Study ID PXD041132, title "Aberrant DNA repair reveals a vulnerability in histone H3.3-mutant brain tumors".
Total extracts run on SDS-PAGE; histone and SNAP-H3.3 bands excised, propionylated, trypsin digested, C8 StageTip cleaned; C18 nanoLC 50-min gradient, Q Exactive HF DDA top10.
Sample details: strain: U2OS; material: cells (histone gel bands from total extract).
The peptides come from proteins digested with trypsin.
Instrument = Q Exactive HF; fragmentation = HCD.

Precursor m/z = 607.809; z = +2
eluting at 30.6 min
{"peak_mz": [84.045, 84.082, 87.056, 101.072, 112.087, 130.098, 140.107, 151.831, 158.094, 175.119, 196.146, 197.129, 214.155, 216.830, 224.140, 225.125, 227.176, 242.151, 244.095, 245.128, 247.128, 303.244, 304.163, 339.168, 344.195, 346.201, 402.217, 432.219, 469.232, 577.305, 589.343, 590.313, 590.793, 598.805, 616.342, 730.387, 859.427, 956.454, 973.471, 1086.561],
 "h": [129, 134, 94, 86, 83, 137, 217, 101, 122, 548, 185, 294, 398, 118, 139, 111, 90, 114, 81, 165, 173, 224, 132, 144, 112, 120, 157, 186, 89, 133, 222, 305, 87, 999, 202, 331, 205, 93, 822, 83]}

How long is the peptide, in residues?
Its length is 9 residues.

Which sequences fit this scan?
QLNENK[Propionyl]QER
Confidence: 90%
Close rivals: none found

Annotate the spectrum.
175.119 y1+ | 304.163 y2+ | 432.219 y3+ | 616.342 y4+ | 730.387 y5+ | 859.427 y6+ | 973.471 y7+ | 1086.561 y8+ | 242.151 b2+ | 158.094 y1-NH3+ | 956.454 y7-NH3+ | 224.140 b2-H2O+ | 225.125 b2-NH3+ | 339.168 b3-NH3+ | 101.072 a1+ | 214.155 a2+ | 598.805 p-H2O++ | 244.095 int. NE | 84.045 E-H2O immonium | 87.056 N immonium | 112.087 R-NH3 immonium

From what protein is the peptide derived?
Splicing factor U2AF 65 kDa subunit (U2AF2, P26368), residues 10 to 18.

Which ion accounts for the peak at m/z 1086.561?
You are looking at y8+ at m/z 1086.561, which corresponds to the last 8 residues (LNENKQER), charge 1+.

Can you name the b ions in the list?
b2.

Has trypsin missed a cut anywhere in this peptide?
No missed sites.